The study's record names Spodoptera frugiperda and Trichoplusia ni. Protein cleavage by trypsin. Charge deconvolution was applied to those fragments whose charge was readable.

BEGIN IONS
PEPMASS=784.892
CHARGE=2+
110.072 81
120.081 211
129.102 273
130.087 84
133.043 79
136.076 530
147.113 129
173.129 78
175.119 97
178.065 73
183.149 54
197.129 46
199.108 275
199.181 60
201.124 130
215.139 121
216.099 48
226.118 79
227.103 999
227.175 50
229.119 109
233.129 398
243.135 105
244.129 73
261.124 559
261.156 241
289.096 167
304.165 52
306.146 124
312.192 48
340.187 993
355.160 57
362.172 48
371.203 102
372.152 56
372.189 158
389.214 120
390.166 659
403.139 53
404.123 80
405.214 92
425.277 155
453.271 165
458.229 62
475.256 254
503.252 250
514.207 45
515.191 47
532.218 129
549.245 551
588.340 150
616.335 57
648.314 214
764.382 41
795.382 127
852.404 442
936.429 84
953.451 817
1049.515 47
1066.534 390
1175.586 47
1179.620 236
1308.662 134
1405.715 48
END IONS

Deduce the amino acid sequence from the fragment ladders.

Neutral precursor mass: 1567.769 Da, from m/z 784.892 at charge 2+.

We read the y series from the C-terminus, starting from water plus a proton (19.018):
y1 147.113: +128.095 = K
y2 261.156: +114.043 = N
y3 389.214: +128.058 = Q
y4 549.245: +160.031 = C(+57.02)
y5 648.314: +99.069 = V
y6 795.382: +147.068 = F
y7 852.404: +57.022 = G
y8 953.451: +101.047 = T
y9 1066.534: +113.083 = L/I
y10 1179.620: +113.086 = L/I
y11 1308.662: +129.042 = E
y12 1405.715: +97.053 = P
MH+ exceeds the last y ion by 163.06, corresponding to Y

b ladder (N-terminus first), start = proton (1.007):
b2 261.124: +260.117 = possibly L/I + M(+15.99), or P + Y (order not shown)
b3 390.166: +129.042 = E
b4 503.252: +113.086 = L/I
b5 616.335: +113.083 = L/I

The matching peptide is YPELITGFVC[Carbamidomethyl]QNK; 1567.770 Da is its calculated mass. These steps cannot tell L from I.

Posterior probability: 0.99
Labelled peaks: 147.113 y1, 261.156 y2, 389.214 y3, 549.245 y4, 648.314 y5, 795.382 y6, 852.404 y7, 953.451 y8, 1066.534 y9, 1179.620 y10, 1308.662 y11, 1405.715 y12, 261.124 b2, 390.166 b3, 503.252 b4, 616.335 b5, 129.102 y1-H2O, 130.087 y1-NH3, 244.129 y2-NH3, 371.203 y3-H2O, 372.189 y3-NH3, 532.218 y4-NH3, 936.429 y8-NH3, 1049.515 y9-NH3, 372.152 b3-H2O, 233.129 a2, 362.172 a3, 475.256 a4, 588.340 a5, 197.129 internal-IT-H2O, 199.108 internal-PE-CO, 199.181 internal-LI-CO, 215.139 internal-IT, 227.103 internal-PE, 227.175 internal-LI, 243.135 internal-EL, 289.096 internal-C[Carbamidomethyl]Q, 304.165 internal-GFV, 306.146 internal-TGF, 340.187 internal-PEL, 403.139 internal-C[Carbamidomethyl]QN, 405.214 internal-TGFV, 453.271 internal-PELI, 120.081 immonium F, 133.043 immonium C(cam), 136.076 immonium Y